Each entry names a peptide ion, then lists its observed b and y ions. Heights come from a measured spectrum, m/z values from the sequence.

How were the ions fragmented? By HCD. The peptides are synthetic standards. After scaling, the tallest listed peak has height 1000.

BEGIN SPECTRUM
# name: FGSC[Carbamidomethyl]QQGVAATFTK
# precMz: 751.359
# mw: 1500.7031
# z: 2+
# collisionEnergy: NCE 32
# Ion m/z, rel_int, assignment
147.113, 170, y1
205.097, 280, b2
248.160, 420, y2
292.129, 160, b3
395.229, 390, y3
452.160, 90, b4
496.277, 470, y4
525.783, 20, y10²⁺
567.314, 380, y5
580.218, 100, b5
605.798, 80, y11²⁺
638.351, 790, y6
649.314, 20, y12²⁺
708.277, 60, b6
737.419, 170, y7
765.298, 30, b7
794.441, 1000, y8
864.367, 50, b8
922.499, 400, y9
935.404, 30, b9
1006.441, 20, b10
1050.558, 190, y10
1210.589, 70, y11
1297.620, 30, y12
1354.642, 50, y13
END SPECTRUM

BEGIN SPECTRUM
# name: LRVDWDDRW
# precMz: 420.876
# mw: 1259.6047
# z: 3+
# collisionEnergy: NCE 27
# Ion m/z, rel_int, assignment
205.097, 40, y1
238.616, 10, y3²⁺
242.648, 80, b4²⁺
270.192, 130, b2
296.130, 30, y4²⁺
335.687, 60, b5²⁺
361.198, 210, y2
369.261, 70, b3
389.169, 20, y5²⁺
393.201, 30, b6²⁺
476.225, 780, y3
484.288, 890, b4
528.765, 40, b8²⁺
574.268, 140, y8²⁺
591.252, 1000, y4
670.367, 120, b5
777.331, 110, y5
785.394, 20, b6
892.358, 30, y6
END SPECTRUM

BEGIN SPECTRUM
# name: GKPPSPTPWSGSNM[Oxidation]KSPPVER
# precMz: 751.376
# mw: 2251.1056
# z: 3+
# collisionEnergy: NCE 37
# Ion m/z, rel_int, assignment
175.119, 210, y1
186.124, 130, b2
283.176, 40, b3
299.171, 130, y5²⁺
304.162, 40, y2
406.735, 30, y7²⁺
480.253, 180, y8²⁺
500.283, 150, y4
597.336, 1000, y5
652.817, 40, y12²⁺
684.367, 660, y6
745.856, 30, y13²⁺
794.383, 210, y14²⁺
812.462, 190, y7
844.907, 30, y15²⁺
893.433, 50, y16²⁺
936.949, 30, y17²⁺
959.498, 30, y8
985.475, 60, y18²⁺
1034.002, 40, y19²⁺
1073.541, 20, y9
1217.594, 30, y11
1304.626, 30, y12
1587.758, 20, y14
END SPECTRUM

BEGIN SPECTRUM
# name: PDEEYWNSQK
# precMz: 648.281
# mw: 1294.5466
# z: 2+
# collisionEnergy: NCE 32
# Ion m/z, rel_int, assignment
147.113, 200, y1
213.087, 1000, b2
275.171, 110, y2
342.130, 570, b3
362.203, 440, y3
471.172, 510, b4
476.246, 540, y4
634.235, 270, b5
662.326, 590, y5
820.315, 90, b6
825.389, 590, y6
934.358, 40, b7
954.432, 320, y7
1021.390, 30, b8
1083.474, 450, y8
1198.501, 660, y9
END SPECTRUM

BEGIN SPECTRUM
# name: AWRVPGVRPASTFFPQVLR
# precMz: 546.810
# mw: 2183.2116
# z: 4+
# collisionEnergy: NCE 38
# Ion m/z, rel_int, assignment
175.119, 250, y1
288.203, 70, y2
306.695, 330, y5²⁺
387.271, 120, y3
414.225, 70, b3
461.772, 50, b8²⁺
513.293, 50, b4
515.330, 250, y4
589.333, 80, b11²⁺
612.383, 1000, y5
631.848, 50, y11²⁺
639.857, 350, b12²⁺
643.039, 50, y17³⁺
705.065, 70, y18³⁺
713.391, 520, b13²⁺
759.451, 110, y6
786.925, 110, b14²⁺
787.944, 50, y14²⁺
836.470, 70, y15²⁺
906.520, 60, y7
1927.102, 30, y17
END SPECTRUM

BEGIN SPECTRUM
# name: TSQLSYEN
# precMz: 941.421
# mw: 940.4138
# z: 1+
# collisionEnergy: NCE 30
# Ion m/z, rel_int, assignment
133.061, 120, y1
262.103, 410, y2
317.146, 1000, b3
425.167, 200, y3
430.230, 530, b4
512.199, 290, y4
517.262, 380, b5
680.325, 160, b6
809.368, 190, b7
END SPECTRUM

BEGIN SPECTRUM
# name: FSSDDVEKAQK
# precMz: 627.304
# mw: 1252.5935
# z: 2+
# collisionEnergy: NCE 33
# Ion m/z, rel_int, assignment
147.113, 650, y1
235.108, 580, b2
275.171, 110, y2
346.208, 340, y3
409.224, 130, y7²⁺
437.167, 50, b4
466.738, 120, y8²⁺
474.303, 340, y4
510.254, 700, y9²⁺
552.194, 80, b5
553.770, 900, y10²⁺
603.346, 490, y5
651.262, 60, b6
702.414, 300, y6
817.441, 400, y7
932.468, 410, y8
979.437, 140, b9
1019.500, 1000, y9
1106.532, 470, y10
END SPECTRUM

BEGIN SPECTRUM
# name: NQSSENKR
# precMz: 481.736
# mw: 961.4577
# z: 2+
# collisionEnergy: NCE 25
# Ion m/z, rel_int, assignment
175.119, 60, y1
243.109, 420, b2
303.214, 20, y2
330.141, 50, b3
360.685, 70, y6²⁺
417.257, 50, y3
424.715, 200, y7²⁺
546.299, 50, y4
633.331, 200, y5
720.363, 1000, y6
848.422, 30, y7
END SPECTRUM

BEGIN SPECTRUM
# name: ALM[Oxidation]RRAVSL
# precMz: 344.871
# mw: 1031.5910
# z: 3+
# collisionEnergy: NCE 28
# Ion m/z, rel_int, assignment
132.102, 410, y1
185.128, 70, b2
219.134, 140, y2
322.687, 180, b5²⁺
358.205, 280, b6²⁺
389.239, 10, y4
407.739, 550, b7²⁺
424.742, 110, y7²⁺
451.255, 1000, b8²⁺
481.284, 100, y8²⁺
545.341, 10, y5
END SPECTRUM

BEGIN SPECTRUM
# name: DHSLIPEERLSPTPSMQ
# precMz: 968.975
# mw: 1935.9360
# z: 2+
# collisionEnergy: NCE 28
# Ion m/z, rel_int, assignment
147.076, 150, y1
253.093, 520, b2
278.117, 60, y2
340.125, 350, b3
453.209, 750, b4
462.202, 220, y4
566.293, 780, b5
660.302, 90, y6
663.346, 20, b6
747.334, 30, y7
830.420, 40, b15²⁺
895.941, 90, b16²⁺
911.462, 80, y16²⁺
1016.519, 50, y9
1145.562, 60, y10
1190.616, 20, b10
1274.604, 30, y11
1277.648, 40, b11
1371.657, 1000, y12
1475.749, 40, b13
1484.741, 70, y13
1597.825, 20, y14
END SPECTRUM

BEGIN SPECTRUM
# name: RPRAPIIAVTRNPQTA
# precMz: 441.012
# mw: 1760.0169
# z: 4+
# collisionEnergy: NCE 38
# Ion m/z, rel_int, assignment
191.103, 430, y2
205.635, 160, b3²⁺
241.153, 130, b4²⁺
254.161, 30, b2
289.680, 90, b5²⁺
346.222, 660, b6²⁺
402.764, 610, b7²⁺
410.262, 20, b3
411.263, 700, b11³⁺
438.282, 840, b8²⁺
449.277, 1000, b12³⁺
481.299, 70, b4
481.628, 350, b13³⁺
487.817, 210, b9²⁺
524.314, 380, b14³⁺
538.340, 110, b10²⁺
578.352, 40, b5
616.391, 70, b11²⁺
673.412, 60, b12²⁺
691.436, 70, b6
804.520, 30, b7
END SPECTRUM